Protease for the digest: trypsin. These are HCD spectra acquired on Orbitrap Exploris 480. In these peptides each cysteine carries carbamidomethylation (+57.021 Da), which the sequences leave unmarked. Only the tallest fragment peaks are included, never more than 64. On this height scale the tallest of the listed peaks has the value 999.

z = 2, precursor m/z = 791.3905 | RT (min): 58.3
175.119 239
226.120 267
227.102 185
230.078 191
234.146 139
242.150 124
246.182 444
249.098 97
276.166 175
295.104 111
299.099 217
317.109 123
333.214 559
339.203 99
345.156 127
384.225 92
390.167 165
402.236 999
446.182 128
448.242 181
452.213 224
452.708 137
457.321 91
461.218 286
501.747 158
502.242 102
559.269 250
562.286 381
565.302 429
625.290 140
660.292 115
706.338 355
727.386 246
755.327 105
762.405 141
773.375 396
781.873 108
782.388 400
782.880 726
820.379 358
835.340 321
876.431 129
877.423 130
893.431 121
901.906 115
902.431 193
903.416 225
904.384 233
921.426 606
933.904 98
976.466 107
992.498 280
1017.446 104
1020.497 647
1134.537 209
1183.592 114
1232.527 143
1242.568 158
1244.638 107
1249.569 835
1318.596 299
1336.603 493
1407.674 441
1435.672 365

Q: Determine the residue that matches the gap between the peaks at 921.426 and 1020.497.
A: The match is valine (V): gap 99.071, residue mass 99.068.

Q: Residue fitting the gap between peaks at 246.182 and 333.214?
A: Peak-to-peak difference 87.032; matches serine (S), residue mass 87.032.

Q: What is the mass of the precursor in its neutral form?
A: 1580.766 Da [(m/z − 1.00728) × 2].

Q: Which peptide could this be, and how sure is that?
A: RCELFNTVNDSVK (99%)

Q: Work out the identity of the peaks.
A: 230.08 (int ND) | 246.18 (y2) | 299.10 (int NDS-H2O) | 317.11 (int NDS) | 333.21 (y3) | 446.18 (b3) | 448.24 (y4) | 452.21 (b7-H2O 2+) | 452.71 (b7-NH3 2+) | 461.22 (b7 2+) | 501.75 (b8-H2O 2+) | 502.24 (b8-NH3 2+) | 559.27 (b4) | 562.29 (y5) | 625.29 (b10 2+) | 660.29 (b11-NH3 2+) | 706.34 (b5) | 762.41 (y7) | 782.39 (p-H2O 2+) | 782.88 (p-NH3 2+) | 820.38 (b6) | 893.43 (a7) | 903.42 (b7-H2O) | 921.43 (b7) | 992.50 (a8) | 1020.50 (b8) | 1134.54 (b9) | 1232.53 (b10-NH3) | 1249.57 (b10) | 1318.60 (b11-H2O) | 1336.60 (b11) | 1407.67 (y12-H2O) | 1435.67 (b12)

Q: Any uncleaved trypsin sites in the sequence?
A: Yes: after R1 (1 in all).

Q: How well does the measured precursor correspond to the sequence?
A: The m/z should be 791.3881 in theory, so the error is +3.0 ppm.